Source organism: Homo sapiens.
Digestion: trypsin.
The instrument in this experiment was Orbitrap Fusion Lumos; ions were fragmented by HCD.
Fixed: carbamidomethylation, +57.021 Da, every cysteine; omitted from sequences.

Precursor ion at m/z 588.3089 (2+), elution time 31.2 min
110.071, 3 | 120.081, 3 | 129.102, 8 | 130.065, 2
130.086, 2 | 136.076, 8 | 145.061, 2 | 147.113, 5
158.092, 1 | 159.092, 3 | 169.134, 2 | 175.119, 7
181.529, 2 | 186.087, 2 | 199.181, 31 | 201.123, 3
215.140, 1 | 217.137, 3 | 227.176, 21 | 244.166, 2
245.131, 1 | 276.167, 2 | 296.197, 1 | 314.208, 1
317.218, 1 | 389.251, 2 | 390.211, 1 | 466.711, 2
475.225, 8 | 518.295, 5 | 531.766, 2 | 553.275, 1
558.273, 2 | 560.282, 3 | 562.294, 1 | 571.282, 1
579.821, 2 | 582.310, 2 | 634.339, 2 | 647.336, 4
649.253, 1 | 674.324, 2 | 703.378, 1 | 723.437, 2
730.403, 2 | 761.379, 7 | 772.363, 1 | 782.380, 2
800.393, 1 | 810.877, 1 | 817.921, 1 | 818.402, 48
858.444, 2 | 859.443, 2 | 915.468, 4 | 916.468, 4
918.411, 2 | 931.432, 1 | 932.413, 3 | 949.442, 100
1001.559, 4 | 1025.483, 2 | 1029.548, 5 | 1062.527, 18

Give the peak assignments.
175.12 y1
276.17 y2
389.25 y3
518.30 y4
647.34 y5
761.38 y6
818.40 y7
949.44 y8
475.23 y8++
1062.53 y9
531.77 y9++
227.18 b2
158.09 y1-NH3
800.39 y7-H2O
931.43 y8-H2O
932.41 y8-NH3
466.71 y8-NH3++
199.18 a2
215.14 int. LT
217.14 int. LM-CO
245.13 int. LM

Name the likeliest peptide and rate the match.
ILMGNEELTR
Confidence: almost certain, 99%